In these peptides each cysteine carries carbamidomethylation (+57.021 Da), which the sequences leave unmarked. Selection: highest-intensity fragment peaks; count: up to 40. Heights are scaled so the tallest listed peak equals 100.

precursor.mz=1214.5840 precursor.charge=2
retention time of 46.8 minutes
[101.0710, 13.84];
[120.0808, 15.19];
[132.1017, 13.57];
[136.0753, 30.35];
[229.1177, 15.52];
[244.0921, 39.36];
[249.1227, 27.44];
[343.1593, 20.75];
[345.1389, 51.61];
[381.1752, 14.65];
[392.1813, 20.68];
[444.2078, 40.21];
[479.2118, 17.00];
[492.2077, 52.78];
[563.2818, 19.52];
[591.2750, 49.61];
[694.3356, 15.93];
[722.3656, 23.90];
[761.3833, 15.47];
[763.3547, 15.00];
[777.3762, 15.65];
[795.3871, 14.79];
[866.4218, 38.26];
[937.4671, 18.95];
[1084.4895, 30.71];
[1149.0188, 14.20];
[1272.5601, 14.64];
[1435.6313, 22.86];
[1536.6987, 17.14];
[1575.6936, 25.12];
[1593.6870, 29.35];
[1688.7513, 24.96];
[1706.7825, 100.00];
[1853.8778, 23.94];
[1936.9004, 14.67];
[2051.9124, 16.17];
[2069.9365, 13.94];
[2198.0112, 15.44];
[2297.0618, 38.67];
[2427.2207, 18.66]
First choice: DLYSKSTAAM[Oxidation]STYTGIFTDQVL
Probability: 0.99
Modified residues: oxidation on M10; Calculated mass: 2427.1516 Da; Error: +0.8 ppm; Explained intensity: 87%; Backbone bonds with an ion: 17 of 21; Protein: Apolipoprotein C-II (APOC2, P02655); Protein positions: 73-94; Stretches of unproven order: D1-L2, K5-S6, S11-T12, T18-D19
Assignments: Imm-Q (101.0710); Imm-F (120.0808); y1 (132.1017); Imm-Y (136.0753); b2 (229.1177); internal DQ (244.0921); internal FT (249.1227); internal DQV (343.1593); internal TDQ (345.1389); b3 (392.1813); internal TDQV (444.2078); b4 (479.2118); internal FTDQ (492.2077); b6 (694.3356); y6 (722.3656); b7-H2O (777.3762); b7 (795.3871); b8 (866.4218); b9 (937.4671); b10 (1084.4895); b21(2+) (1149.0188); b12 (1272.5601); b13 (1435.6313); b14 (1536.6987); b15-H2O (1575.6936); b15 (1593.6870); b16-H2O (1688.7513); b16 (1706.7825); b17 (1853.8778); b18-H2O (1936.9004); b19-H2O (2051.9124); b19 (2069.9365); b20 (2198.0112); b21 (2297.0618)

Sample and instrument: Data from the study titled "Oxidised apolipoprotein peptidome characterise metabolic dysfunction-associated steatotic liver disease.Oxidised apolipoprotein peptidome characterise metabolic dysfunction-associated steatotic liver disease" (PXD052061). This sample is of Homo sapiens origin. Sample conditions: material: serum. Protease treatment was omitted before the peptides were measured. Instrument: Q Exactive.